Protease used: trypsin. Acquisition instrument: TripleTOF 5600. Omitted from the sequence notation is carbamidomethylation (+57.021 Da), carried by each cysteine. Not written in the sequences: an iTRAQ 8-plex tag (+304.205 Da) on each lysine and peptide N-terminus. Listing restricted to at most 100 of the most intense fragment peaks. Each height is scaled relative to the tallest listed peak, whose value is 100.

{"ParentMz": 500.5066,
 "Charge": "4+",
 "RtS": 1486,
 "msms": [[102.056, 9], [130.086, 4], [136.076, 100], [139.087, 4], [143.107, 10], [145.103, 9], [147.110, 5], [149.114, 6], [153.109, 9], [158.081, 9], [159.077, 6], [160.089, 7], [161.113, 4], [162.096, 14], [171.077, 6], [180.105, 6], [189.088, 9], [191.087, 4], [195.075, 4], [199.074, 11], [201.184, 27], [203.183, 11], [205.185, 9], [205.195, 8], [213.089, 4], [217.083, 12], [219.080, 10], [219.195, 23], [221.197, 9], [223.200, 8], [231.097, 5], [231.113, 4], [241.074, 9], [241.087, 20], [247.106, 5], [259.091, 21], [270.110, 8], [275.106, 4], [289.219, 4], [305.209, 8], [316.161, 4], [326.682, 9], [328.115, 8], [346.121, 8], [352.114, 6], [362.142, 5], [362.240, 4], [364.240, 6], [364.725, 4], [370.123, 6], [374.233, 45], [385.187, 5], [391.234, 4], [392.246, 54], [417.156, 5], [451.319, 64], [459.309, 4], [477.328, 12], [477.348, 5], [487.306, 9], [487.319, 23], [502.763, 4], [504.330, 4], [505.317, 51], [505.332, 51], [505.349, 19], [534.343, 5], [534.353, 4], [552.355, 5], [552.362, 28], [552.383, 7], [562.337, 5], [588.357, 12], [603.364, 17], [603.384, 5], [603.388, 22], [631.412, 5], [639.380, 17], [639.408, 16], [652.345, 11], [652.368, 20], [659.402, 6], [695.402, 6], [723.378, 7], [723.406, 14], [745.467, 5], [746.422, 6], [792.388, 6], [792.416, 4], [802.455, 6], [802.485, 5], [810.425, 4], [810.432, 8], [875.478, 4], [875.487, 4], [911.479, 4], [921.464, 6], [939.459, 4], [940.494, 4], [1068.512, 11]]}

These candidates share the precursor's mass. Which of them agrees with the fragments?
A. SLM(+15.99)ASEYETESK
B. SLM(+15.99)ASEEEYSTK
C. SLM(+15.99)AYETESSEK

(B)
b and y ions with a match: 7 for A, 11 for B and 5 for C.

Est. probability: 99%
What each peak is:
102.056: imm(E)
136.076: imm(Y)
392.246: b1
451.319: y1
477.328: a2
487.319: b2-H2O
505.332: b2
534.353: y2-H2O
552.362: y2
639.408: y3
652.368: b3
659.402: b4-CH4SO
695.402: a4
723.406: b4
792.416: b5-H2O
802.455: y4
810.432: b5
875.478: b6-CH4SO
911.479: a6
921.464: b6-H2O
939.459: b6
1068.512: b7